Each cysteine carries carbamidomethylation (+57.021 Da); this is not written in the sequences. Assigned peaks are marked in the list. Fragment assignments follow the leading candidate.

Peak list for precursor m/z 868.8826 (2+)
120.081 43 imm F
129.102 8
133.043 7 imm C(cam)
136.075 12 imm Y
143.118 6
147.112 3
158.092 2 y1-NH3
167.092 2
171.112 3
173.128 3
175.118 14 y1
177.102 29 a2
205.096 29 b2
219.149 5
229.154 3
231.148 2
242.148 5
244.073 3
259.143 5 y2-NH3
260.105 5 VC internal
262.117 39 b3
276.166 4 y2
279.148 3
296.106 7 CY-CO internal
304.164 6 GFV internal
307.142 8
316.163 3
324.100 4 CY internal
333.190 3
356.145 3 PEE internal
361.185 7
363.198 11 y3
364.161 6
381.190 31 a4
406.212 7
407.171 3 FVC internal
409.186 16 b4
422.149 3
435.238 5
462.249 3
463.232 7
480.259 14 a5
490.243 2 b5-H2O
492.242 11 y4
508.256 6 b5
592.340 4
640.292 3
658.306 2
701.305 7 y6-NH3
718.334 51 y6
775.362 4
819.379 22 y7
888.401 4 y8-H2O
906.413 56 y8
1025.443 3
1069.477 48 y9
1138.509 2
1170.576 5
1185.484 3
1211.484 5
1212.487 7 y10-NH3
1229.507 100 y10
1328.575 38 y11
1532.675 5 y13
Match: GFGFVCYSTPEESTR
Match probability: 99%
Modified residues: only the fixed ones
Error: -0.3 ppm
Bond coverage: 12 of 14
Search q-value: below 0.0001

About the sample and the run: Taxonomy: Phaeodactylum tricornutum. Sample details: material: cells. The protease here was trypsin. Spectra from Q Exactive Plus.